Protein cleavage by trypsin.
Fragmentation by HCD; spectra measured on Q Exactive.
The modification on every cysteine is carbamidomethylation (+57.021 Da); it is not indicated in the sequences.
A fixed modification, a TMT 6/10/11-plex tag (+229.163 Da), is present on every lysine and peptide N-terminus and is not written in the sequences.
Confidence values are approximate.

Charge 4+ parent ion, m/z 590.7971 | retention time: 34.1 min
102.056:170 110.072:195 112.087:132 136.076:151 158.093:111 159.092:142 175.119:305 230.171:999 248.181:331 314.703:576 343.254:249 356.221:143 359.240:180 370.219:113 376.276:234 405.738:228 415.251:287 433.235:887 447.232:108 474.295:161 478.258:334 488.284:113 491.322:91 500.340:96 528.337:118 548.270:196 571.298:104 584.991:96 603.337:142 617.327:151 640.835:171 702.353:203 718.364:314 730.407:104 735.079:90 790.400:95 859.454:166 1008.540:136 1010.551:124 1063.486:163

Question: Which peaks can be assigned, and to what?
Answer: {"102.06": "imm(E)", "112.09": "imm(R-NH3)", "158.09": "y1-NH3", "159.09": "imm(W)", "175.12": "y1", "230.17": "cleaved tag", "343.25": "b1", "433.24": "y11(3+)", "447.23": "y4", "474.30": "b2", "478.26": "y9(2+)", "603.34": "b3", "640.84": "y11-NH3(2+)", "702.35": "y7", "718.36": "b4", "1063.49": "b7"}

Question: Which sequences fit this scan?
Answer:
1. LMEDTEDWRPRPGTGQSR (prob. 99%)

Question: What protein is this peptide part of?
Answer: PDZ and LIM domain protein 7 (Pdlim7, Q3TJD7), residues 148 to 165.